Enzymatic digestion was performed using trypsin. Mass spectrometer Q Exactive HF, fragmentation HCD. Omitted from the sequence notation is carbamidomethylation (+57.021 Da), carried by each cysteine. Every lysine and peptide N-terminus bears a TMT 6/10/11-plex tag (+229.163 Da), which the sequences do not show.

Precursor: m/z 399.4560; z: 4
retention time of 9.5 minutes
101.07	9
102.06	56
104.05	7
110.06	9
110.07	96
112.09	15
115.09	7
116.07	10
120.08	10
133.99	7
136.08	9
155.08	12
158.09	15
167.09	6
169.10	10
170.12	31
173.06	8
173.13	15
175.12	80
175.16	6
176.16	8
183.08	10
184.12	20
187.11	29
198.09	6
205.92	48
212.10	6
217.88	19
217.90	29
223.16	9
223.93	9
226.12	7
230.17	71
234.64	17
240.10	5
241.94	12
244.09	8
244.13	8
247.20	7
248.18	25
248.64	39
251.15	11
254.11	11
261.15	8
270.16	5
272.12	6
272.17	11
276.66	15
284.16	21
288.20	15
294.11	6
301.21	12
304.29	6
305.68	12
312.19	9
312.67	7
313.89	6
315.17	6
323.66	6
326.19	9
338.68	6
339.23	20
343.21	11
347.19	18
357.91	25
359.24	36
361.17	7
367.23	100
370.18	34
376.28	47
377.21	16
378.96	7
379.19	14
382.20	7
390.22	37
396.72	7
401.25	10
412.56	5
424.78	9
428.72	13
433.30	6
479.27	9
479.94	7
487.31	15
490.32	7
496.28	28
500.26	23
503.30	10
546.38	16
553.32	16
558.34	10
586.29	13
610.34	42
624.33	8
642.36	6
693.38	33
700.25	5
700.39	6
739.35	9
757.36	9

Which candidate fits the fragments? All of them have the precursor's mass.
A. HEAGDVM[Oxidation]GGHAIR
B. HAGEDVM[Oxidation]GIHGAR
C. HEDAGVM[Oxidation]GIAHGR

Option A, HEAGDVM[Oxidation]GGHAIR.

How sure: 99%
Ions assigned: 102.06 (E immonium), 104.05 (M immonium), 110.07 (H immonium), 112.09 (R-NH3 immonium), 158.09 (y1-NH3), 175.12 (y1), 184.12 (b1++), 230.17 (tag ion), 244.09 (int. AGD), 248.64 (b2++), 272.12 (int. GDV), 284.16 (b3++), 288.20 (y2), 305.68 (y6++), 312.67 (b4++), 339.23 (a1), 347.19 (y7-CH4SO++), 359.24 (y3), 361.17 (b5-H2O++), 367.23 (b1), 370.18 (b5++), 379.19 (y7++), 428.72 (y8++), 479.27 (y4-NH3), 496.28 (b2), 553.32 (y5), 610.34 (y6), 624.33 (b4), 693.38 (y7-CH4SO), 739.35 (b5), 757.36 (y7)